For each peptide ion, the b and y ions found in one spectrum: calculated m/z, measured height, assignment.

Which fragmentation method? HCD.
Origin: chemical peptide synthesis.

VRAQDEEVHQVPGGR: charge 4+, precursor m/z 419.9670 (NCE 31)
175.119  917 [y1]
193.611  2334 [y4++]
228.140  186 [b4++]
232.140  122 [y2]
256.177  752 [b2]
285.653  246 [b5++]
289.162  2961 [y3]
327.214  735 [b3]
375.704  1926 [y7++]
386.215  10000 [y4]
425.238  612 [y8++]
455.272  1298 [b4]
485.283  1680 [y5]
489.759  592 [y9++]
526.597  454 [y14+++]
532.760  1428 [b9++]
554.281  562 [y10++]
570.299  2505 [b5]
596.789  1615 [b10++]
611.794  512 [y11++]
613.342  1909 [y6]
699.342  561 [b6]
750.401  611 [y7]
828.385  725 [b7]
927.453  851 [b8]

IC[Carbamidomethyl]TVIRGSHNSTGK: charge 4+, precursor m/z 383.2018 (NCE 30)
147.113  5220 [y1]
204.134  3479 [y2]
274.122  1543 [b2]
305.182  2069 [y3]
385.879  1060 [y11+++]
392.214  3064 [y4]
394.188  776 [y8++]
419.562  3059 [y12+++]
472.239  1532 [y9++]
472.905  4236 [y13+++]
506.257  3618 [y5]
528.781  7007 [y10++]
578.315  10000 [y11++]
628.839  5850 [y12++]
787.369  861 [y8]

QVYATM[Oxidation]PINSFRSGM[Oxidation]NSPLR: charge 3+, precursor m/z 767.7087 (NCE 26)
175.119  151 [y1]
228.134  2510 [b2]
391.198  684 [b3]
462.235  221 [b4]
517.264  144 [y9++]
634.314  461 [y11++]
691.336  922 [y12++]
710.318  154 [b6]
747.878  331 [y13++]
756.369  1191 [b13++]
796.404  10000 [y14++]
869.922  2252 [y15++]
920.446  3276 [y16++]
920.455  3276 [b8]
955.964  2477 [y17++]
1037.496  6553 [y18++]
1087.030  172 [y19++]

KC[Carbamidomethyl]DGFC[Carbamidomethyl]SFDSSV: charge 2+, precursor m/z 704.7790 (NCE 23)
118.086  2097 [y1]
205.118  10000 [y2]
289.133  1039 [b2]
292.150  3120 [y3]
404.160  1323 [b3]
407.177  1685 [y4]
428.160  480 [b7++]
461.181  649 [b4]
501.694  531 [b8++]
554.246  1122 [y5]
559.208  4368 [b9++]
602.724  3713 [b10++]
608.250  5835 [b5]
641.278  1813 [y6]
646.240  1956 [b11++]
768.280  6836 [b6]
801.308  1642 [y7]
855.312  4561 [b7]
948.377  236 [y8]
1002.381  5942 [b8]
1005.398  173 [y9]
1117.408  8003 [b9]
1120.425  183 [y10]
1204.440  6748 [b10]
1291.472  2316 [b11]

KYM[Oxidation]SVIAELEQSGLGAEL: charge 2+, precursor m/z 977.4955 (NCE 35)
132.102  3448 [y1]
261.145  2090 [y2]
389.203  1451 [y4]
439.201  2007 [b3]
526.278  1229 [b9++]
559.309  1312 [y6]
590.800  1519 [b10++]
625.301  7001 [b5]
646.341  1502 [y7]
698.345  2019 [b12++]
738.385  8506 [b6]
774.399  1906 [y8]
809.423  4473 [b7]
938.465  10000 [b8]
1051.549  6282 [b9]
1180.592  5367 [b10]

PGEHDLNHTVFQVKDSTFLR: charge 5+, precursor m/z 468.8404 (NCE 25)
155.081  220 [b2]
175.119  1227 [y1]
211.095  1951 [b4++]
218.139  792 [y3++]
268.609  1489 [b5++]
268.663  268 [y4++]
284.124  252 [b3]
288.203  4583 [y2]
300.803  1659 [b8+++]
325.151  1400 [b6++]
334.486  4365 [b9+++]
367.509  1648 [b10+++]
382.172  290 [b7++]
414.228  481 [y10+++]
416.532  281 [b11+++]
421.183  266 [b4]
433.740  769 [y7++]
435.271  5181 [y3]
447.250  178 [y11+++]
450.702  3550 [b8++]
459.218  900 [b12+++]
480.933  296 [y12+++]
483.274  1486 [y8++]
501.225  3145 [b9++]
526.619  190 [y13+++]
534.939  193 [b14+++]
536.210  481 [b5]
536.319  1343 [y4]
547.304  1270 [y9++]
550.760  1719 [b10++]
564.634  592 [y14+++]
573.281  571 [b15+++]
602.292  1047 [b16+++]
620.838  10000 [y10++]
623.351  1938 [y5]
624.294  2576 [b11++]
635.974  569 [b17+++]
640.671  1813 [y16+++]
670.372  2786 [y11++]
688.323  1801 [b12++]
720.896  1074 [y12++]
737.857  870 [b13++]
738.378  3804 [y6]
763.337  583 [b7]
789.425  171 [y13++]
866.473  977 [y7]
965.541  715 [y8]

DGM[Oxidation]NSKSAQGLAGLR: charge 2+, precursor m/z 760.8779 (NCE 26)
175.119  1104 [y1]
320.091  841 [b3]
345.224  1025 [y3]
416.262  1415 [y4]
434.134  621 [b4]
521.166  1571 [b5]
586.367  2065 [y6]
601.336  970 [y12++]
649.261  325 [b6]
674.854  1495 [y13++]
703.364  10000 [y14++]
714.426  1461 [y7]
736.293  775 [b7]
785.463  2020 [y8]
807.330  696 [b8]
872.495  6562 [y9]
935.389  756 [b9]
1000.590  1656 [y10]
1087.622  1581 [y11]
1105.494  676 [b11]
1176.531  289 [b12]
1201.665  292 [y12]
1346.637  263 [b14]

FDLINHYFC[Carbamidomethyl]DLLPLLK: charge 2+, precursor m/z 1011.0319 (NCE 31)
147.113  1549 [y1]
260.197  3757 [y2]
263.103  1622 [b2]
373.281  662 [y3]
376.187  2152 [b3]
470.334  10000 [y4]
489.271  294 [b4]
583.418  620 [y5]
603.314  186 [b5]
641.349  165 [y10++]
663.285  2006 [b10++]
696.502  607 [y6]
709.879  481 [y11++]
719.827  567 [b11++]
740.373  1777 [b6]
766.900  595 [y12++]
823.442  556 [y13++]
903.436  1625 [b7]
971.559  545 [y8]
1050.504  1119 [b8]
1118.628  1168 [y9]
1210.535  250 [b9]
1281.691  930 [y10]
1325.562  2415 [b10]
1418.750  563 [y11]
1438.646  2177 [b11]
1532.793  479 [y12]
1551.730  1359 [b12]